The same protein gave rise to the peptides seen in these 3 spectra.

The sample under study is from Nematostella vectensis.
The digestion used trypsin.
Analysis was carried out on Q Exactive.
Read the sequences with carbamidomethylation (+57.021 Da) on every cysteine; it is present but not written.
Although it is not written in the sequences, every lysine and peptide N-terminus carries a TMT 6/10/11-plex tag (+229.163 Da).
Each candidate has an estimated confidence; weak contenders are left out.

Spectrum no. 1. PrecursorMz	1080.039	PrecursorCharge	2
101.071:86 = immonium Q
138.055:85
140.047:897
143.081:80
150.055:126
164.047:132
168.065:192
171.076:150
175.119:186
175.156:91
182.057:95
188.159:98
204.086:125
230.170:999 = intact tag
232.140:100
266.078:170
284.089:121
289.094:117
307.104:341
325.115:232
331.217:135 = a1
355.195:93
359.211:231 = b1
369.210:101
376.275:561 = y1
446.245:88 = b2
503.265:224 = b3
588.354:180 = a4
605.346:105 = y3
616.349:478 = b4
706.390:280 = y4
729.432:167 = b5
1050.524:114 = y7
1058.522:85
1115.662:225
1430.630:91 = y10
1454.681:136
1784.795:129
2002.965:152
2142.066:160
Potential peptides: {"ESGLICGYTQDTNDK": 0.99}

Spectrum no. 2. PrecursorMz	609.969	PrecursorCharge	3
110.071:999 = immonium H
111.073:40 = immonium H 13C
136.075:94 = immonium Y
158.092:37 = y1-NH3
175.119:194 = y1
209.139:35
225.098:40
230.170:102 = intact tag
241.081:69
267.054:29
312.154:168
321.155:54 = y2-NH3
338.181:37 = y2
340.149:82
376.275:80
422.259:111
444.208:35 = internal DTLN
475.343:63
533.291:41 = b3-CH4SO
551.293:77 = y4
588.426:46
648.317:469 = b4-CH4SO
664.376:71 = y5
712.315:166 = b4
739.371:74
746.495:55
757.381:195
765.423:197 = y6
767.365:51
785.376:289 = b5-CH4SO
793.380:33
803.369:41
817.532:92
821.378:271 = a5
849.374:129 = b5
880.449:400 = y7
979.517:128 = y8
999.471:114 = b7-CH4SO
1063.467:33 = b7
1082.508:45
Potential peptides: {"M(+15.99)YGDHVDTLNVYR": 0.99}

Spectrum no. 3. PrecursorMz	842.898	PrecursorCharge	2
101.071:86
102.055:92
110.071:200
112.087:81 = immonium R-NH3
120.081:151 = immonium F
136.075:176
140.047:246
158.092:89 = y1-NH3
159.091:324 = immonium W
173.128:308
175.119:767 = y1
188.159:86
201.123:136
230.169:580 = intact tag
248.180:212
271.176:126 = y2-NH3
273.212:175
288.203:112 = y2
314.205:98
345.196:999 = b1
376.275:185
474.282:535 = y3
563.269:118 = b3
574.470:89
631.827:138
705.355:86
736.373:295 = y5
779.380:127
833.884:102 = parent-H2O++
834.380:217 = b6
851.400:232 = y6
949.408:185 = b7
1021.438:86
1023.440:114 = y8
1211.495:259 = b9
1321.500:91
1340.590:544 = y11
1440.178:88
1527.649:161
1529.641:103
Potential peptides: {"N(+0.98)SMVGDDFDWIR": 0.99}

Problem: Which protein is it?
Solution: Uncharacterized protein (NEMVEDRAFT_v1g198667, A7RL30).